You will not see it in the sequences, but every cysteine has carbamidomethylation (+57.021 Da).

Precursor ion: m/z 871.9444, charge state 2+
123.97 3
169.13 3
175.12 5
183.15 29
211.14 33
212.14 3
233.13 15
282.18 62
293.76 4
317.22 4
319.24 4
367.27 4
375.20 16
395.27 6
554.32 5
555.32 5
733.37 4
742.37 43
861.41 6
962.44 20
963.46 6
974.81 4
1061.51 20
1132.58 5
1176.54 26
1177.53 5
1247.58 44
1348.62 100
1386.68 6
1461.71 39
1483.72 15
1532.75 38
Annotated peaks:
y1+ 175.12
y3+ 375.20
y8+ 962.44
y9+ 1061.51
y10+ 1176.54
y11+ 1247.58
y12+ 1348.62
y13+ 1461.71
y14+ 1532.75
b2+ 211.14
b3+ 282.18
b4+ 395.27
a2+ 183.15
a4+ 367.27
Sequences that fit: {"PLAITADVTEELDAER": "high"}
Modified residues: none
Chemical formula: C74H123N19O29
Share of listed intensity explained: 76%
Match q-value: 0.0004
Organism: Trichoplusia ni
Measured neutral mass: 1741.874 Da

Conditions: The study's record names Spodoptera frugiperda and Trichoplusia ni. Recorded for this sample: strain: High Five; material: cells; extract: tryptic peptides, high pH reversed-phase prefractionated; method: MaxQuant Andromeda peak list, HCD FTMS. Digestion was done with trypsin. The software merged each recognised isotope cluster into one peak at charge 1.